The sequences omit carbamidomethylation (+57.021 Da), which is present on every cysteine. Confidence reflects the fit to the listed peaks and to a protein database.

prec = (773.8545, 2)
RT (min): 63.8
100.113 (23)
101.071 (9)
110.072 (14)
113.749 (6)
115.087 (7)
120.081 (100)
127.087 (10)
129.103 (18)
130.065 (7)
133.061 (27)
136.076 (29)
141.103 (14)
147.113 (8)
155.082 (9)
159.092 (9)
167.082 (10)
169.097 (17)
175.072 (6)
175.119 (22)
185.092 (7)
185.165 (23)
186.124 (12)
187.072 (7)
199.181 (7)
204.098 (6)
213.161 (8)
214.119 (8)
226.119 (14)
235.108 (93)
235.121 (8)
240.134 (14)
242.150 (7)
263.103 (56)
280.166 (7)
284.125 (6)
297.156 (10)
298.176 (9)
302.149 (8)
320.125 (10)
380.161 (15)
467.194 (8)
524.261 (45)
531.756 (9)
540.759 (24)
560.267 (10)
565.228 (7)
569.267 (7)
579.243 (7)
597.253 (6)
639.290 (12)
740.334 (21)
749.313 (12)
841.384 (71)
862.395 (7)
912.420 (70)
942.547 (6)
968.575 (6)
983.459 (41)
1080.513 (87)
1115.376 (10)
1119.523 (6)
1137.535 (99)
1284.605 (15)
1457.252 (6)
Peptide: DFFGPAATTDWYR (99%)
PTMs: none; Formula: C73H95N17O21; Theoretical neutral mass: 1545.6888 Da; Error: +3.6 ppm; Backbone bonds with an ion: 10 of 12; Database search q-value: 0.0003; Precursor neutral mass: 1545.694 Da
Peak labels:
* 120.081 = immonium F
* 127.087 = internal GP-CO
* 136.076 = immonium Y
* 141.103 = internal PA-CO
* 155.082 = internal GP
* 159.092 = immonium W
* 169.097 = internal PA
* 175.119 = y1
* 226.119 = internal GPA
* 235.108 = a2
* 240.134 = internal PAA
* 263.103 = b2
* 297.156 = internal GPAA
* 302.149 = internal FGP
* 467.194 = b4
* 524.261 = y3
* 531.756 = y9-H2O++
* 540.759 = y9++
* 560.267 = y10-H2O++
* 569.267 = y10++
* 639.290 = y4
* 740.334 = y5
* 841.384 = y6
* 912.420 = y7
* 983.459 = y8
* 1080.513 = y9
* 1119.523 = y10-H2O
* 1137.535 = y10
* 1284.605 = y11

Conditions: Organisms in this study: Homo sapiens and Mycobacterium tuberculosis H37Rv. Conditions of this sample: material: exhaled breath condensate; extract: total protein, trypsin digest. Proteolysis: trypsin. Note that the instrument was Q Exactive HF-X.